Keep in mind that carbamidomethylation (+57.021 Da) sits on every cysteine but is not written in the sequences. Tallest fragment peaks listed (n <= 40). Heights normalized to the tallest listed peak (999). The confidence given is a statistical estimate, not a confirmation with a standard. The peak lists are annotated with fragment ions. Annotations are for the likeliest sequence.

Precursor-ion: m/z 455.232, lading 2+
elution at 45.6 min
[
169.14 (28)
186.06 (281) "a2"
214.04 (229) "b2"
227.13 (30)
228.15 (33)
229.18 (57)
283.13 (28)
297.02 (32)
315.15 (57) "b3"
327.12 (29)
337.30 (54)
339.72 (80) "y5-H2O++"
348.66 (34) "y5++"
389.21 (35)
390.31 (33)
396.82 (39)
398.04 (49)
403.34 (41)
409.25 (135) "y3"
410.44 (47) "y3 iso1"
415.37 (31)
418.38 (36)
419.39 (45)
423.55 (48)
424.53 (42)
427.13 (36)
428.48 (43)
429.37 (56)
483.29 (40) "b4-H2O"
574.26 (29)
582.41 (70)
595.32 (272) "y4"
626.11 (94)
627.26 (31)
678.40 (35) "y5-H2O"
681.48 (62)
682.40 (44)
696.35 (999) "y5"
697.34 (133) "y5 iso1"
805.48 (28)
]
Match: NVTWSFR
P(correct): 0.98
Modified residues: none
Elemental formula: C42H60N12O11
Bond coverage: 3 of 6
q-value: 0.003
Order not fixed by the main ion series: N1-V2, S5-R7

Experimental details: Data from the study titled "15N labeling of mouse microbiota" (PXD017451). Sample conditions: organism: Mus musculus gut microbiota; material: stool; treatment: 15N-labelled diet; mixture: labelled sample plus unlabelled day 0 reference. Digestion of the proteins employed trypsin. Measured on LTQ Orbitrap Elite (CID). MS2 resolution: low (0.5 m/z tolerance).